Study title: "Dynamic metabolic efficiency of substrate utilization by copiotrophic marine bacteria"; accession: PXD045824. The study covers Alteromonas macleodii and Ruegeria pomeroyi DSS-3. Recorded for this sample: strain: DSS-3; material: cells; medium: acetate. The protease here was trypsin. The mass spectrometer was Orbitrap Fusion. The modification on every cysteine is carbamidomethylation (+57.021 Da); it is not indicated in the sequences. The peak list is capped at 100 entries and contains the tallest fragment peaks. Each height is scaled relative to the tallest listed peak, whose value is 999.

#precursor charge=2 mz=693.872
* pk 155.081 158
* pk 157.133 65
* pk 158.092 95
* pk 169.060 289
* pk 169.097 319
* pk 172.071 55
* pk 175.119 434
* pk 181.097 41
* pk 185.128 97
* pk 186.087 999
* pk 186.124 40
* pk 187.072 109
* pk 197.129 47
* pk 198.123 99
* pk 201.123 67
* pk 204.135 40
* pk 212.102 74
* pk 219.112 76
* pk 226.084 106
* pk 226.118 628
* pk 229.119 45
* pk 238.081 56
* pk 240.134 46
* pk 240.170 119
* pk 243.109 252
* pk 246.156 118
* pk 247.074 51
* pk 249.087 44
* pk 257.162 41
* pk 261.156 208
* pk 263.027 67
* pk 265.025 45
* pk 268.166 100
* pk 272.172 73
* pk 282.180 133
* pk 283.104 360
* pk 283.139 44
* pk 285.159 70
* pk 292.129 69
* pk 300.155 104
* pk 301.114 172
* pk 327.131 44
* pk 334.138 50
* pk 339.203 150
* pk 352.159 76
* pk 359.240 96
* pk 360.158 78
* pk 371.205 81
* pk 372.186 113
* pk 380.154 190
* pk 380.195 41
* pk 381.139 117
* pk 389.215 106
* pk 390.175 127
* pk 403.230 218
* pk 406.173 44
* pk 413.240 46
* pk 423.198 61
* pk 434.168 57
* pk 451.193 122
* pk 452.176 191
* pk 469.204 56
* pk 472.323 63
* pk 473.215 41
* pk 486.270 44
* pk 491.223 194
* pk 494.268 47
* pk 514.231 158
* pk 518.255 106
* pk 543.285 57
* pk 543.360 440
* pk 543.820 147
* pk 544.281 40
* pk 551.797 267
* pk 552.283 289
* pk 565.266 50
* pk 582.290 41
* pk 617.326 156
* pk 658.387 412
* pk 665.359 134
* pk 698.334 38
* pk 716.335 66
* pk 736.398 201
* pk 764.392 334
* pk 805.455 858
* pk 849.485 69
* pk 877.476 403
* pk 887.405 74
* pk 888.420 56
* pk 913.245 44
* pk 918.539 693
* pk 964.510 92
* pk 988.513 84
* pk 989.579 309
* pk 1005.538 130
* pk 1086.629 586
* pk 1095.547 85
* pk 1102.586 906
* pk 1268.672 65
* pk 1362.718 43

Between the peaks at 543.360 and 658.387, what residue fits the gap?
gap=115.027; residue=aspartate (D); residue mass=115.027

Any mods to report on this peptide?
None to report.

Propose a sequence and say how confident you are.
EGNPALFDALIAR
Assignment confidence: near certain

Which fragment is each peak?
- y7, 805.455
- y8, 918.539
- y10, 1086.629
- y5, 543.360
- y1, 175.119
- y6, 658.387
- b3-H2O, 283.104
- y9, 989.579
- b2-H2O, 169.060
- y7++, 403.230
- b5-NH3, 452.176
- b4-H2O, 380.154
- b3, 301.114
- y10++, 543.820
- PAL internal, 282.180
- b5-H2O, 451.193
- y2, 246.156
- b4-NH3, 381.139
- b2, 187.072
- DAL internal, 300.155
- y3, 359.240
- y1-NH3, 158.092
- y4, 472.323
- b5, 469.204
- b6-NH3, 565.266
- FDA internal, 334.138
- DALI internal, 413.240
- NPA internal, 283.139
- b6, 582.290
Likely co-fragmented peptide: NQFTPQPGIMDIALYQGGK (3+, m/z 693.35): y2 204.135, b2 243.109, y3 261.156, y4 389.215, b3 390.175, b4 491.223, y6 665.359, b6 716.335, y7 736.398, y8 849.485, y9 964.510, y10 1095.547